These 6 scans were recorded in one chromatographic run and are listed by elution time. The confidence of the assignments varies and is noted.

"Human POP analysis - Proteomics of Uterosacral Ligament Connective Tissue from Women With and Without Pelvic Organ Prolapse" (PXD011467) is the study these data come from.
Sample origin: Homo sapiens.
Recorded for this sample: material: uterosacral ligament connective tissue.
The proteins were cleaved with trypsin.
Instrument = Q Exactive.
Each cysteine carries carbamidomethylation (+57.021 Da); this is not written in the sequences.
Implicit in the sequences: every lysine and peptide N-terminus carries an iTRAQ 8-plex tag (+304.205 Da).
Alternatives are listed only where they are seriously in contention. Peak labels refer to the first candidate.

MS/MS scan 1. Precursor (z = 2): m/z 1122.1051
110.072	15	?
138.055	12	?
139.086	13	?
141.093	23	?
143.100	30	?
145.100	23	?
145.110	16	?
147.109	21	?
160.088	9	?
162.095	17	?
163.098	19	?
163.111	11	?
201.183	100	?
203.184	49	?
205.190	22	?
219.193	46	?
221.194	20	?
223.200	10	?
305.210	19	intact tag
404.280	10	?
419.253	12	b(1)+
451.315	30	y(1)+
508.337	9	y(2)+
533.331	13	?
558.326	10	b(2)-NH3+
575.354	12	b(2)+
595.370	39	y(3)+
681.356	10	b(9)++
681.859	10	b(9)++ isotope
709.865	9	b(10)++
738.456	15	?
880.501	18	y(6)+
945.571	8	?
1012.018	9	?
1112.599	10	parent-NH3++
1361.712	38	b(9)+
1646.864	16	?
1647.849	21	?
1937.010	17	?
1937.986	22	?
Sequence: NRPTSISWDGLDSGK picked at isotope +2
Certainty: near certain, 99%
Protein match: Phosphatidylethanolamine-binding protein 1 (PEBP1, P30086) | Order not shown by the fragments: P3-D9, L11-D12

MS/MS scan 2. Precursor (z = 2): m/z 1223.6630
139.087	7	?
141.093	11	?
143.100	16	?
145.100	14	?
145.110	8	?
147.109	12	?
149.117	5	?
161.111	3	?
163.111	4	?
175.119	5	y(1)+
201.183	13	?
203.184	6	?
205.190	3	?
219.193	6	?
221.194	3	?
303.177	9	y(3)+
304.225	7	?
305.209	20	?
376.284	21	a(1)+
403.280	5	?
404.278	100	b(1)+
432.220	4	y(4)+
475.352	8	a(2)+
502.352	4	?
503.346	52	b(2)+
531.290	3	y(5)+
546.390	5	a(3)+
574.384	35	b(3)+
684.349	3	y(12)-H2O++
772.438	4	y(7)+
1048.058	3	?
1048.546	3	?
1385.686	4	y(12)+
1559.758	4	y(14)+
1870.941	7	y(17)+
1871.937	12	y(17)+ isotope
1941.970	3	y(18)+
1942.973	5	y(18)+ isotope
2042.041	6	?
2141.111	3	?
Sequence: VVAPTISSPVCQEQLVEAGR picked at isotope +2
Certainty: near certain, 99%
Protein match: Talin-1 (TLN1, Q9Y490) | Order not shown by the fragments: P4-I6, P9-E13, Q14-L15, A18-G19

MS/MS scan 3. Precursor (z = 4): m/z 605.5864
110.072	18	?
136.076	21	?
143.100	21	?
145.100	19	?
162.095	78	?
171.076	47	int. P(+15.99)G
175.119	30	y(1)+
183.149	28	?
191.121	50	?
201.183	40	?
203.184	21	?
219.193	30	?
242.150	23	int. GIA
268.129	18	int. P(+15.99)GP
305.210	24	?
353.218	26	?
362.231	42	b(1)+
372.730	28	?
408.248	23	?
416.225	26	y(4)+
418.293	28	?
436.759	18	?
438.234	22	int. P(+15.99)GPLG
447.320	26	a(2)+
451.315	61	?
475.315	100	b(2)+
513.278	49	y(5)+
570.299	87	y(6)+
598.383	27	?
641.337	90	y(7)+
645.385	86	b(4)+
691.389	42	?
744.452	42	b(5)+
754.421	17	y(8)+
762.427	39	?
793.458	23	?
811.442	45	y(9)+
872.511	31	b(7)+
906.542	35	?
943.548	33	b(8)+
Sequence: GLP(+15.99)GVAGAVGEP(+15.99)GPLGIAGPP(+15.99)GAR
Certainty: likely, 70%

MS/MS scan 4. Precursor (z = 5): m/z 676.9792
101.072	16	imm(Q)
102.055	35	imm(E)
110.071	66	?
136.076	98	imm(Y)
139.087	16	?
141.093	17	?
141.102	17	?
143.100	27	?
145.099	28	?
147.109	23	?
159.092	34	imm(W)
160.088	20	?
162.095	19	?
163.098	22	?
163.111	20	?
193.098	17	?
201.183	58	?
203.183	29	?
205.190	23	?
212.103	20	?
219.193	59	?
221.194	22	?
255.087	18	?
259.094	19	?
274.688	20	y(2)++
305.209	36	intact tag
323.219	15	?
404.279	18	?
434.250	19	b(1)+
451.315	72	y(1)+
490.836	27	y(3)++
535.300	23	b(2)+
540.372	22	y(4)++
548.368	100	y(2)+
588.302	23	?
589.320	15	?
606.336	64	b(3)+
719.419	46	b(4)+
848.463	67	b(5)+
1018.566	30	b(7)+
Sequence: ETAIELGYLTAEQFDEWVKPK picked at isotope +1
Certainty: near certain, 98%
Protein match: Fumarate hydratase, mitochondrial (FH, P07954) | Order not shown by the fragments: L6-G7, Y8-W17

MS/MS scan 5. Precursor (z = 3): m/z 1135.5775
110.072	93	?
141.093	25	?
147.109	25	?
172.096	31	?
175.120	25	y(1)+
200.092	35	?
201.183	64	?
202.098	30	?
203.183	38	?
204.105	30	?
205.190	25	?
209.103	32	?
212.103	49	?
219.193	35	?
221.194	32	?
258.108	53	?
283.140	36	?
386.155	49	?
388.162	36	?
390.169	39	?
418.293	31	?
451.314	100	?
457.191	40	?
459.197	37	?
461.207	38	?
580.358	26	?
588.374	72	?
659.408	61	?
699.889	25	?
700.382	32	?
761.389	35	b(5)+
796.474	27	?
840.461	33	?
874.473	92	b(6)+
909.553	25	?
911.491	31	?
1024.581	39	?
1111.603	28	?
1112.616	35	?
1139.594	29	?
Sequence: GCPAALPLSN(+0.98)LYETLGVVGSTTTQLYTDR picked at isotope +2
Certainty: long shot, 35%
Not ruled out: GCPAALPLSNLYETLGVVGSTTTQLYTDR picked at isotope +3 (long shot, 15%); GCPAALPLSNLYETLGVVGSTTTQ(+0.98)LYTDR picked at isotope +2 (long shot, 10%)
Either deamidation, or the instrument picked a heavier isotope.

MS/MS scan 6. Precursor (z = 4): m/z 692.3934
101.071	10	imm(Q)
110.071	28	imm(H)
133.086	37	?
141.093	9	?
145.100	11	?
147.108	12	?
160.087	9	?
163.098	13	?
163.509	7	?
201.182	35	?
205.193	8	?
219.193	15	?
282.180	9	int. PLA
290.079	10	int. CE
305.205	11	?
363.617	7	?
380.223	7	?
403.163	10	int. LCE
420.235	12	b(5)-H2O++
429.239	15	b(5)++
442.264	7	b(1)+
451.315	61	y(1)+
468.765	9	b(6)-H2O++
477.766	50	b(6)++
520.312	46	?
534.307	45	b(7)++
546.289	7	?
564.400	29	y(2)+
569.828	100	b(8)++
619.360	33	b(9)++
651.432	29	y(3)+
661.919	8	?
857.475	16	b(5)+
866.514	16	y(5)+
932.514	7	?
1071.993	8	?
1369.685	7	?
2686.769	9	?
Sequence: HSITNPLAVLCEFISQSIK picked at isotope +1
Certainty: near certain, 99%
Protein match: Apolipoprotein B-100 (APOB, P04114) | Order not shown by the fragments: S2-N5, L10-I14, S15-Q16